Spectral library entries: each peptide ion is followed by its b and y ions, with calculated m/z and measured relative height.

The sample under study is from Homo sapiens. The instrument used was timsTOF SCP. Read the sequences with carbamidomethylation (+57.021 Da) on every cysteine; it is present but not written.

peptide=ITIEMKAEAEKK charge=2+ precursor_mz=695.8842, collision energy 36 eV
475.287 100 y4
588.306 85 b5
675.367 91 y6
803.462 95 y7
1063.545 80 y9
1176.629 97 y10

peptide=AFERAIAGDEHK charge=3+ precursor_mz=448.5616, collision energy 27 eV
284.172 39 y2
344.692 52 b6²⁺
413.214 55 y3
466.235 62 b9²⁺
498.765 100 y9²⁺
504.257 58 b4
563.286 70 y10²⁺
575.294 65 b5
585.263 50 y5
636.820 72 y11²⁺
656.300 86 y6
688.378 56 b6
759.415 48 b7
840.421 7 y8
931.463 42 b9

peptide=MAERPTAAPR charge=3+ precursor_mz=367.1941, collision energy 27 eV
306.677 94 y6²⁺
343.209 62 y3
384.727 63 y7²⁺
414.246 66 y4
449.249 62 y8²⁺
484.767 100 y9²⁺
515.294 39 y5
612.346 76 y6

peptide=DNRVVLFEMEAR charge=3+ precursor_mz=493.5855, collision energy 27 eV
246.156 53 y2
292.661 35 b5²⁺
375.199 40 y3
386.178 38 b3
391.679 46 y6²⁺
485.247 40 b4
487.259 35 b8²⁺
506.239 64 y4
584.315 61 b5
635.282 69 y5
697.399 100 b6
782.350 72 y6
844.468 28 b7
895.434 18 y7
973.510 22 b8

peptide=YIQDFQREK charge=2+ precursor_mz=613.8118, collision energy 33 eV
277.155 32 b2
405.213 16 b3
432.257 48 y3
520.240 35 b4
560.315 57 y4
667.309 34 b5
707.383 68 y5
822.410 100 y6
950.469 81 y7
951.468 79 b7
1063.553 40 y8
1080.511 40 b8

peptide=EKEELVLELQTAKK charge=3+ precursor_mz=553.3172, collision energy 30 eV
275.208 25 y2
288.179 58 y5²⁺
344.721 55 y6²⁺
346.245 61 y3
387.187 35 b3
409.243 59 y7²⁺
447.293 33 y4
465.785 49 y8²⁺
485.758 38 b8²⁺
515.319 69 y9²⁺
516.230 31 b4
571.861 49 y10²⁺
575.351 46 y5
629.314 99 b5
636.382 42 y11²⁺
688.435 52 y6
692.372 49 b12²⁺
700.903 28 y12²⁺
728.383 34 b6
817.478 70 y7
841.467 28 b7
930.562 100 y8
970.509 40 b8
1029.630 43 y9
1083.593 28 b9
1142.714 8 y10

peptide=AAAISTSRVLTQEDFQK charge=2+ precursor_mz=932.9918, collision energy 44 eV
214.119 80 b3
275.171 70 y2
422.240 100 y3
537.267 65 y4
602.314 62 b7
666.309 37 y5
857.484 29 b9
970.568 20 b10
1008.500 17 y8
1443.744 60 b14

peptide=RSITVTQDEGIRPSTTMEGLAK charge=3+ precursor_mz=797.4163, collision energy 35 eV
388.255 52 y4
515.762 100 b9²⁺
517.298 41 y5
557.341 40 b5
678.865 97 b12²⁺
680.866 45 y13²⁺
745.388 40 y14²⁺
901.474 66 b8
1030.507 53 b19²⁺
1030.516 18 b9
1122.568 45 b21²⁺

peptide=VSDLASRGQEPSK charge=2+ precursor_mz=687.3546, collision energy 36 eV
234.145 83 y2
302.135 100 b3
331.198 40 y3
460.240 42 y4
486.256 28 b5
645.320 53 y6
729.389 41 b7
888.453 30 y8
914.469 34 b9
959.490 40 y9
1043.512 39 b10
1072.575 35 y10